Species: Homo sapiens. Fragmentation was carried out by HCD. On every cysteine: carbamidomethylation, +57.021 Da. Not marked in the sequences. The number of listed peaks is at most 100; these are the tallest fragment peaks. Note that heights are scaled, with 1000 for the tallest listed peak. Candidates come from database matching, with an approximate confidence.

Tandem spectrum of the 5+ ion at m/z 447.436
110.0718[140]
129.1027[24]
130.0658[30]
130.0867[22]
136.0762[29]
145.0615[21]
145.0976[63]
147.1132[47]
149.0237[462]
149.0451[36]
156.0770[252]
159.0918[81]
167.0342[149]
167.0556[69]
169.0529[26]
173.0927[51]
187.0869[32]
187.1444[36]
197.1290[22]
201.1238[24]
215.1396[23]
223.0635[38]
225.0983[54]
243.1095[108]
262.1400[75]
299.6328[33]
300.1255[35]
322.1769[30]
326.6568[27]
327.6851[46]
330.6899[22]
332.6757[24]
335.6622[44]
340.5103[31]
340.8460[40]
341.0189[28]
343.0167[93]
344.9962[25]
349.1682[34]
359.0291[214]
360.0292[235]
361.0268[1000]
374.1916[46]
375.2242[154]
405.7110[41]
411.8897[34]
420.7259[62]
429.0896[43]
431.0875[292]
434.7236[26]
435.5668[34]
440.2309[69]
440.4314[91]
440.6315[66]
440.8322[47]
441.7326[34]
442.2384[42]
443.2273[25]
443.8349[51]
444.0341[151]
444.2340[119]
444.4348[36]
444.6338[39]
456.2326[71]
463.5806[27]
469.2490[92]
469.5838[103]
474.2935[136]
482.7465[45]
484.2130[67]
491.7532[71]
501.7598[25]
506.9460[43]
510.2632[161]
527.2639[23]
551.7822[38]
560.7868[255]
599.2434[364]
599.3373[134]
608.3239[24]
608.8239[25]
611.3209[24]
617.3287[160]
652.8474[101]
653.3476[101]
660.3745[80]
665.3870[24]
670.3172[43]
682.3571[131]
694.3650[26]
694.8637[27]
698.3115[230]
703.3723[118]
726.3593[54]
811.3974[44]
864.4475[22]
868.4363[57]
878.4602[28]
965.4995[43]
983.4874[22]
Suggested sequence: QTDRDVITALTHRPWSLSH
Assignment confidence: high
Mods: none
Backbone bonds with an ion: 11 of 18
Observed mass: 2232.144 Da
Residues whose order the peaks leave open: Q1-V6, P14-W15, S16-L17
Peak assignments:
imm. H: 110.0718
y1: 156.0770
imm. W: 159.0918
y2-18: 225.0983
y2: 243.1095
b5-18(2+): 299.6328
b5-17(2+): 300.1255
y8(3+): 340.5103
b6-18(2+): 349.1682
y9(3+): 374.1916
b7-18(2+): 405.7110
y10(3+): 411.8897
y11(3+): 435.5668
y7(2+): 441.7326
y4: 443.2273
p-18(5+): 443.8349
p-17(5+): 444.0341
p-17(5+) isotope: 444.2340
p-17(5+) 2nd isotope: 444.4348
p-17(5+) 3rd isotope: 444.6338
b8-18(2+): 456.2326
y12(3+): 469.2490
y12(3+) isotope: 469.5838
b4-17: 484.2130
b9-18(2+): 491.7532
y13(3+): 506.9460
y8(2+): 510.2632
y9-18(2+): 551.7822
y9(2+): 560.7868
b5-17: 599.2434
y10-18(2+): 608.3239
y10-18(2+) isotope: 608.8239
y10(2+): 617.3287
y11(2+): 652.8474
y11(2+) isotope: 653.3476
y12-18(2+): 694.3650
y12-17(2+): 694.8637
b6-17: 698.3115
y12(2+): 703.3723
y6: 726.3593
b7-17: 811.3974
y7-18: 864.4475
b9-17: 983.4874